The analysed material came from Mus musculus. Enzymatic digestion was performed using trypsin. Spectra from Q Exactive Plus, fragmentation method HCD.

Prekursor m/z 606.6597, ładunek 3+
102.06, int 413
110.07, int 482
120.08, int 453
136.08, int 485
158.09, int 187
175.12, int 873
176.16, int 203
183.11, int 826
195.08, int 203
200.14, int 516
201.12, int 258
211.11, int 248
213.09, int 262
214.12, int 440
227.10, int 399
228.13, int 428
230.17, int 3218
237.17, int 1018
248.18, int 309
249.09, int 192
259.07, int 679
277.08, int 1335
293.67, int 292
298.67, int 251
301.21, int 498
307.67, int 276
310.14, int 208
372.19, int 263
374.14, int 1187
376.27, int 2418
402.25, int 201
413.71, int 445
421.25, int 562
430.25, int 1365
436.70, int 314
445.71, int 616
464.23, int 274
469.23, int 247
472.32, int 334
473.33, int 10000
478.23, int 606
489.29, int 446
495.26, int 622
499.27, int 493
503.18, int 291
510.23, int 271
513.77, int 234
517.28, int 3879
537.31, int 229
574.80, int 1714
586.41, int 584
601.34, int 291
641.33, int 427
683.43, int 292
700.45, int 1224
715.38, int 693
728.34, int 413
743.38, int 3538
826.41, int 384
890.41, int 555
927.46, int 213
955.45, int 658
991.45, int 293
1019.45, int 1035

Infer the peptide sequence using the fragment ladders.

Precursor m/z 606.6597, charge 3+, neutral mass 1816.957 Da.

y ladder from the C-terminus, baseline water + proton = 19.018:
y1 376.27: +357.25 = K(+229.16)
y2 473.33: +97.06 = P
y3 586.41: +113.08 = L/I
y4 700.45: +114.04 = N
Intact peptide (MH+) less the final y ion: 1117.51 = a gap (residues unknown)

Stepping through the b ions from the N-terminus, beginning from a proton (1.007):
b1 301.21: +300.20 = A with the terminal +229.16
b2 430.25: +129.04 = E
b3 517.28: +87.03 = S
b5 743.38: +226.10 = possibly E + P (order not shown)
b6 890.41: +147.03 = M(+15.99)
b7 1019.45: +129.04 = E

From b 1019.45, y 700.45 and the neutral mass: 99.07 = V

Putting the steps together: [TMT6plex]-AES<gap 226.10>M[Oxidation]EVNLPK[TMT6plex]. This is not a full sequence. L stands for leucine or isoleucine, which have the same mass.

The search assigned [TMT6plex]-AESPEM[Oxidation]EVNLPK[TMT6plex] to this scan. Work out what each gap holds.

226.10 = PE (calculated 226.095)
Peptide mass: 1816.965 Da (calculated).

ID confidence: 99%
Fragment matches:
imm(E) 102.06
internal NL-CO 200.14
internal VN 214.12
internal PE 227.10
internal NL 228.13
intact tag 230.17
y2++ 237.17
internal EM[Oxidation]-CO 249.09
internal EM[Oxidation]-H2O 259.07
internal EM[Oxidation] 277.08
b1 301.21
internal PEM[Oxidation] 374.14
y1 376.27
a2 402.25
b2 430.25
y2 473.33
a3 489.29
b3-H2O 499.27
internal PEM[Oxidation]E 503.18
b3 517.28
y3 586.41
y4-NH3 683.43
y4 700.45
a5 715.38
b5 743.38
b6-CH4SO 826.41
b6 890.41
b7-CH4SO 955.45
a7 991.45
b7 1019.45